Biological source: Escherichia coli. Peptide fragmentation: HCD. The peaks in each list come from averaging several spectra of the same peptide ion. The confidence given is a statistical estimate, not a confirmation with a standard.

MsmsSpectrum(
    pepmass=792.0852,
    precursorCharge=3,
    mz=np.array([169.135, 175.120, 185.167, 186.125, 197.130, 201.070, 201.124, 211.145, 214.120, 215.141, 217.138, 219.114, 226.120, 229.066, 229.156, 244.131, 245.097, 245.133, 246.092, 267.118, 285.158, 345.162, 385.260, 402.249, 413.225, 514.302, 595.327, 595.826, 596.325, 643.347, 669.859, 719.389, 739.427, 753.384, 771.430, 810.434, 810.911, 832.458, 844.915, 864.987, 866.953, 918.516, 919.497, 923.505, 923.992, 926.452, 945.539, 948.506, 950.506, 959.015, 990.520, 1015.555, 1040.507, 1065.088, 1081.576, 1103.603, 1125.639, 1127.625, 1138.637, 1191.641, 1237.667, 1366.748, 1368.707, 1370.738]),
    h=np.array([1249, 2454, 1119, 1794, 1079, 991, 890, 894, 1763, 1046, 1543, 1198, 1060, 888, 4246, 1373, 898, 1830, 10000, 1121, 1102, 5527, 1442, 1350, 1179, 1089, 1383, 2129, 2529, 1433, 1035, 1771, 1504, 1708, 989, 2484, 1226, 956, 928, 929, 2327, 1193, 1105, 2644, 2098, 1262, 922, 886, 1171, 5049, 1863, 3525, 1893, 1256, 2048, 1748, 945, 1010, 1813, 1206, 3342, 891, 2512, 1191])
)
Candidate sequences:
* MNVIAILNHMGVYFKEEPIR, probability 0.99
Theoretical neutral mass: 2373.2337 Da | From protein: Inducible lysine decarboxylase (cadA, P0A9H3) | Residues: 1-20 | Residues the ladder does not order: M1-N2, A5-I6, L7-N8, G11-V12, F14-K15, P18-I19
Fragment matches: {"b(2)": 246.092, "b(3)": 345.162, "y(16)^2": 959.015, "y(17)^2": 1015.555, "y(10)": 1237.667, "y(11)": 1368.707, "y(1)": 175.120, "y(14)^2": 866.953, "y(8)": 1081.576, "internal NV-CO": 186.125, "internal NV": 214.120, "y(12)^2": 753.384, "y(3)": 385.260, "y(5)": 643.347, "y(18)^2": 1065.088, "y(7)": 918.516, "y(16)-NH3^2": 950.506, "y(4)": 514.302, "internal PI": 211.145, "b(2)-NH3": 229.066}